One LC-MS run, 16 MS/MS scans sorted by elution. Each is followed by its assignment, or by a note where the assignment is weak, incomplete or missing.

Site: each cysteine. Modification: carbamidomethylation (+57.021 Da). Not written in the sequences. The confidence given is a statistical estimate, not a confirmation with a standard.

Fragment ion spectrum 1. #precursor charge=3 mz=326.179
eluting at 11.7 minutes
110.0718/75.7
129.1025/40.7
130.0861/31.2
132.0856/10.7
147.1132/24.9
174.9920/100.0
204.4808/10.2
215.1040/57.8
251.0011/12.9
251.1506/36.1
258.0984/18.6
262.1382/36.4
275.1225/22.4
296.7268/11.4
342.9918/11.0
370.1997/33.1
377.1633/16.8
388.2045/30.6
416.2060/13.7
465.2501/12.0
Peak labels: 147.1132 y1+ +K, 262.1382 y2+ +D, 377.1633 y3+ +D, 251.1506 b2+ +LH, 388.2045 b3+ +H, 129.1025 y1-H2O+, 130.0861 y1-NH3+, 370.1997 b3-H2O+, 275.1225 int. HH, 110.0718 imm. H
Candidates:
1) LHHLVDDK, probability 0.99
Bond coverage: 5 of 7; Organism: Mycobacterium tuberculosis

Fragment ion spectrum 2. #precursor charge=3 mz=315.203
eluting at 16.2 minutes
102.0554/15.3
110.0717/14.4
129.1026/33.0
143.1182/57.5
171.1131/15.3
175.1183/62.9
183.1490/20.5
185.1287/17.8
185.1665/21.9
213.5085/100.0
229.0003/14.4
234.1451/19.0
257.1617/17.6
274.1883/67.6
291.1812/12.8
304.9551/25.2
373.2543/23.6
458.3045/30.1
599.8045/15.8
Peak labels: 175.1183 y1+ +R, 274.1883 y2+ +V, 373.2543 y3+ +V, 257.1617 y2-NH3+, 102.0554 imm. E
Candidates:
1) KIVETVVR, probability 0.90
Bond coverage: 3 of 7; Organism: Mycobacterium tuberculosis

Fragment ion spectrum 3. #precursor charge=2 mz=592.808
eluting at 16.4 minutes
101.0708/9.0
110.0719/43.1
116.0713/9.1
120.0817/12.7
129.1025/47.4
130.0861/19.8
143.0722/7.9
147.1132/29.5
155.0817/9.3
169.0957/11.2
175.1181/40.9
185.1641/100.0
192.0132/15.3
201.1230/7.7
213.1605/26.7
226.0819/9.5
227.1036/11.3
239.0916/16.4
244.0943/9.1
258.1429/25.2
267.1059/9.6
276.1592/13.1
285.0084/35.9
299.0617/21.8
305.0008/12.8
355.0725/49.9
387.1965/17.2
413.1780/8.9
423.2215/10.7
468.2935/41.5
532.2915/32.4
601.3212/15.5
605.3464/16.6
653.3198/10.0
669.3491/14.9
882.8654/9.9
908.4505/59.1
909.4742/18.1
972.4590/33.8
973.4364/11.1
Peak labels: 175.1181 y1+ +R, 532.2915 y4+ +PM[Oxidation]L, 669.3491 y5+ +H, 972.4590 y8+ +SSE, 213.1605 b2+ +VI, 653.3198 b6+, 468.2935 y4-CH4SO+, 185.1641 a2+, 110.0719 imm. H
Candidates:
1) VISSEHPM[Oxidation]LR, probability 0.90
Bond coverage: 4 of 9; Organism: Mycobacterium tuberculosis

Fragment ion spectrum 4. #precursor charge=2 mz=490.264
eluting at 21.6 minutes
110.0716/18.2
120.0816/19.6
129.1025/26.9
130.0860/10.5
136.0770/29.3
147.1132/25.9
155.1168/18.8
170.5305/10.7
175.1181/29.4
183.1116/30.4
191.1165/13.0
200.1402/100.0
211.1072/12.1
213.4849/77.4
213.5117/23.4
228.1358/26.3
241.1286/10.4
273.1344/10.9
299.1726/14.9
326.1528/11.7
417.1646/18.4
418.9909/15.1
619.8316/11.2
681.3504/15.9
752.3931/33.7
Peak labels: 147.1132 y1+ +K, 681.3504 y6+, 752.3931 y7+ +A, 228.1358 b2+ +NL, 299.1726 b3+ +A, 129.1025 y1-H2O+, 130.0860 y1-NH3+, 211.1072 b2-NH3+, 200.1402 a2+, 136.0770 imm. Y
Candidates:
1) NLASGYQVK, probability 0.90
Bond coverage: 3 of 8

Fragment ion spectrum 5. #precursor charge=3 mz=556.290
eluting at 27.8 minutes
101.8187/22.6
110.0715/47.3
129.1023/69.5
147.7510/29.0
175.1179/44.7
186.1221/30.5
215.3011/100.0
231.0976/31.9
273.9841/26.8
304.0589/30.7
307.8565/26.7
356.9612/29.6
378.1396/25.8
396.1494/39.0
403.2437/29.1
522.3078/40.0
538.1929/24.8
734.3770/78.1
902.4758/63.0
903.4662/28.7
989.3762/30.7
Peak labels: 175.1179 y1+ +R, 522.3078 y4+ +SFL, 734.3770 y6+ +PD, 902.4758 y8+ +PA, 396.1494 b3+ +EEH, 378.1396 b3-H2O+, 231.0976 a2+, 186.1221 int. GK, 110.0715 imm. H
Candidates:
1) EEHIAGKPAPDSFLR, probability 0.90
Bond coverage: 5 of 14; Organism: Mycobacterium tuberculosis

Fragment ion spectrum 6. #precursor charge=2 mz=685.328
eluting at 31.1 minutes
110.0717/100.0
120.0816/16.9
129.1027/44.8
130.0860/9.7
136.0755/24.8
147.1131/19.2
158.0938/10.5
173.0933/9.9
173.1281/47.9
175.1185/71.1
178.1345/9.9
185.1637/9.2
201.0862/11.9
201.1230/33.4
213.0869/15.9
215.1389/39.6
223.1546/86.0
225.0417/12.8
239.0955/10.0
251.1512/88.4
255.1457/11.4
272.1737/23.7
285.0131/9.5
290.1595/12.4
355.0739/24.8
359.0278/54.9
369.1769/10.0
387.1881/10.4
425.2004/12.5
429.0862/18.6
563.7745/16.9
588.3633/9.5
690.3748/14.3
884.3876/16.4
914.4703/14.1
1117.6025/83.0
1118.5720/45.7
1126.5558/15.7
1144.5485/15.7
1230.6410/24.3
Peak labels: 147.1131 y1+ +K, 425.2004 y3+ +YD, 884.3876 y8+, 201.1230 b2+ +SL, 387.1881 b4+ +AD, 129.1027 y1-H2O+, 130.0860 y1-NH3+, 369.1769 b4-H2O+, 173.1281 a2+, 136.0755 imm. Y
Candidates:
1) SLADVTASAEYDK, probability 0.90
Bond coverage: 5 of 12; Organism: Mycobacterium tuberculosis

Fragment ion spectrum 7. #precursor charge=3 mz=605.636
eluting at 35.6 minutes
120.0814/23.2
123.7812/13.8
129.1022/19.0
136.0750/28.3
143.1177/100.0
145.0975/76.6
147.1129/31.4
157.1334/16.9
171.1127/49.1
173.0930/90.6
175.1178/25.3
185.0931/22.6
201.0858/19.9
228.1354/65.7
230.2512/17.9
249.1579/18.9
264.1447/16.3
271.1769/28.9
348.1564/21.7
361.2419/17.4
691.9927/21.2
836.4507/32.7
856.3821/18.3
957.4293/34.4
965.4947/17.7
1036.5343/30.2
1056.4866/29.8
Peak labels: 147.1129 y1+ +K, 856.3821 y8+, 957.4293 y9+ +T, 1056.4866 y10+ +V, 171.1127 b2+ +GL, 228.1354 b3+ +G, 129.1022 y1-H2O+, 143.1177 a2+, 185.0931 int. PS, 348.1564 int. PSY, 136.0750 imm. Y
Candidates:
1) GLGAPSYLVTSTGPDHDK, probability 0.90
Bond coverage: 6 of 17; Organism: Mycobacterium tuberculosis

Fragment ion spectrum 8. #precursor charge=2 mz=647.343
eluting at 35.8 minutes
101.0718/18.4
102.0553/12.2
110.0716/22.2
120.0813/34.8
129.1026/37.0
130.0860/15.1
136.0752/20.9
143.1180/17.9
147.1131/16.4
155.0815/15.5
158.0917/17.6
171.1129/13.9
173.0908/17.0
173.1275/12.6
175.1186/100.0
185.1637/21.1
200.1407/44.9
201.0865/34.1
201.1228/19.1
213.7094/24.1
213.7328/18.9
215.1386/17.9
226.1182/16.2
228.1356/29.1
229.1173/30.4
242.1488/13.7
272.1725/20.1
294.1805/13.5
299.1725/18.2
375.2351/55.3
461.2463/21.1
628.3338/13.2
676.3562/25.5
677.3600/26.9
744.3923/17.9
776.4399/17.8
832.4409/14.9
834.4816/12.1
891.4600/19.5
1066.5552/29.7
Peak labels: 175.1186 y1+ +R, 832.4409 y8+, 1066.5552 y10+ +AY, 228.1356 b2+ +NI, 299.1725 b3+ +A, 158.0917 y1-NH3+, 744.3923 y7-NH3+, 200.1407 a2+, 242.1488 int. AVA, 102.0553 imm. E, 136.0752 imm. Y
Candidates:
1) NIAYAVATESVR, probability 0.90
Bond coverage: 4 of 11; Organism: Mycobacterium tuberculosis

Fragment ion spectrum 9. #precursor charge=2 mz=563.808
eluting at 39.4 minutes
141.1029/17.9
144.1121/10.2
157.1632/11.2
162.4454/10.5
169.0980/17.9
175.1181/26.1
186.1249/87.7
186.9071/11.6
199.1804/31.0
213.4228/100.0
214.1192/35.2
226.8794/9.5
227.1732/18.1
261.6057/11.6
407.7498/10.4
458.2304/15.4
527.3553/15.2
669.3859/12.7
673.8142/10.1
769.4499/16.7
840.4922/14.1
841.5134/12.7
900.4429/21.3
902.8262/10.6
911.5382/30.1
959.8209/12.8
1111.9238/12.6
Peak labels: 175.1181 y1+ +R, 458.2304 y4+ +PAD, 900.4429 y8+, 227.1732 b2+ +LL, 669.3859 b6+, 199.1804 a2+
Candidates:
1) LLAELEPADR, probability 0.90
Bond coverage: 3 of 9; Organism: Mycobacterium tuberculosis

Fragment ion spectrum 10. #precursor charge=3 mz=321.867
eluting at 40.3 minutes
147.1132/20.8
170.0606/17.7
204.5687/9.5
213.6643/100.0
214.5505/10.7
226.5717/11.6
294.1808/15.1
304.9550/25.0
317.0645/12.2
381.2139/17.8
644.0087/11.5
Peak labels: 147.1132 y1+ +K, 294.1808 y2+ +F, 381.2139 y3+ +S
Candidates:
1) IKLEVSFK, probability 0.90
Bond coverage: 3 of 7; Organism: Mycobacterium tuberculosis

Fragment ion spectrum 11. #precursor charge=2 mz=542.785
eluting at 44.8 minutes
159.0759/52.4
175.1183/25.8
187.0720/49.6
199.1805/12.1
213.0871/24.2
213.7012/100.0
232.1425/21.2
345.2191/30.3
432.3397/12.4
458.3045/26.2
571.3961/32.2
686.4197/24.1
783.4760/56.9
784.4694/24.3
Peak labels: 175.1183 y1+ +R, 232.1425 y2+ +G, 345.2191 y3+ +I, 458.3045 y4+ +I, 571.3961 y5+ +L, 686.4197 y6+ +D, 783.4760 y7+ +P, 187.0720 b2+ +DA, 159.0759 a2+, 213.0871 int. DP
Candidates:
1) DADPDLIIGR, probability 0.99
Bond coverage: 8 of 9

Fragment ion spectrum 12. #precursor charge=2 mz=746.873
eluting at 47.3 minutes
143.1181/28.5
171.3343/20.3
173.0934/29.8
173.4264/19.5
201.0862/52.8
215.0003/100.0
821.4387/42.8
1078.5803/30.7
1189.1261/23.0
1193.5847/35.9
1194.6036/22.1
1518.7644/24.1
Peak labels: 821.4387 y8+, 1078.5803 y11+ +GSI, 1193.5847 y12+ +D, 201.0862 b2+ +EA, 173.0934 a2+
Candidates:
1) EAVDGSINTAGVFGR, probability 0.90
Bond coverage: 4 of 14

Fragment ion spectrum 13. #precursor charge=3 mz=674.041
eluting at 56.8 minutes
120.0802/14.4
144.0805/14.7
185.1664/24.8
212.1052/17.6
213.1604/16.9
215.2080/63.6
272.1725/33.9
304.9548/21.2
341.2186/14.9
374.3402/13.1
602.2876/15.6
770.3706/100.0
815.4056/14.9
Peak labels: 272.1725 y2+ +PR, 602.2876 y5+ +NSE, 770.3706 y7+ +PA, 213.1604 b2+ +LV, 185.1664 a2+
Candidates:
1) LVGTLPASLGVEIPANSEPR, probability 0.60

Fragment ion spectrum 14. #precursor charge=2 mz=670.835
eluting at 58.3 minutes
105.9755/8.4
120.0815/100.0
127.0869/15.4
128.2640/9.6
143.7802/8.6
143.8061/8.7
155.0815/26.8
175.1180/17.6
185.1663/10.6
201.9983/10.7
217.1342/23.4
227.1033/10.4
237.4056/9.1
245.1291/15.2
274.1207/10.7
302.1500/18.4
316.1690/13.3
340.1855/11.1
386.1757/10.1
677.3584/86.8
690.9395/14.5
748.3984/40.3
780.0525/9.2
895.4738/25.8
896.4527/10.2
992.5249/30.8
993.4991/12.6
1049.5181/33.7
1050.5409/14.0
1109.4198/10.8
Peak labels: 175.1180 y1+ +R, 677.3584 y5+, 748.3984 y6+ +A, 895.4738 y7+ +F, 992.5249 y8+ +P, 274.1207 b3-H2O+, 127.0869 int. GP-CO, 155.0815 int. GP, 217.1342 int. PF-CO, 227.1033 int. PE, 245.1291 int. PF, 302.1500 int. FGP, 340.1855 int. PEI, 120.0815 imm. F
Candidates:
1) SGFGPFAPEIYR, probability 0.90
Bond coverage: 5 of 11; Organism: Mycobacterium tuberculosis

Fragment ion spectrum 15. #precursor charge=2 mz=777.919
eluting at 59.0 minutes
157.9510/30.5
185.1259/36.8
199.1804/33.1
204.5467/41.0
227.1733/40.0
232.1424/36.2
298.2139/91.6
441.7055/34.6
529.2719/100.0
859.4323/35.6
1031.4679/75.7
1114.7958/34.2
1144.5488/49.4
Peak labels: 232.1424 y2+ +GR, 529.2719 y5+ +PAE, 1031.4679 y10+, 1144.5488 y11+ +L, 185.1259 b2+ +LA, 298.2139 b3+ +I
Candidates:
1) LAILLGDCAVPAEGR, probability 0.90
Bond coverage: 6 of 14; Organism: Mycobacterium tuberculosis

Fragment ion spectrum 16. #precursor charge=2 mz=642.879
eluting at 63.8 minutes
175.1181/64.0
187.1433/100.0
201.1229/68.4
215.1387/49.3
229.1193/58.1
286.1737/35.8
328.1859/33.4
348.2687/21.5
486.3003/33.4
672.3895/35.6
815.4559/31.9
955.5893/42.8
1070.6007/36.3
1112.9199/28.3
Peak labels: 175.1181 y1+ +R, 486.3003 y4+ +LPT, 815.4559 y7+ +TLD, 1070.6007 y10+ +AAL, 215.1387 b2+ +TL, 286.1737 b3+ +A, 187.1433 a2+
Candidates:
1) TLAALTLDLPTR, probability 0.90
Bond coverage: 5 of 11; Organism: Mycobacterium tuberculosis

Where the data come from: This one is from Mycobacterium tuberculosis. Conditions of this sample: material: cells; medium: Middlebrook 7H9 with OADC; extract: whole-cell lysate, in-gel trypsin digest. Cleavage enzyme: trypsin. The instrument in this experiment was Q Exactive.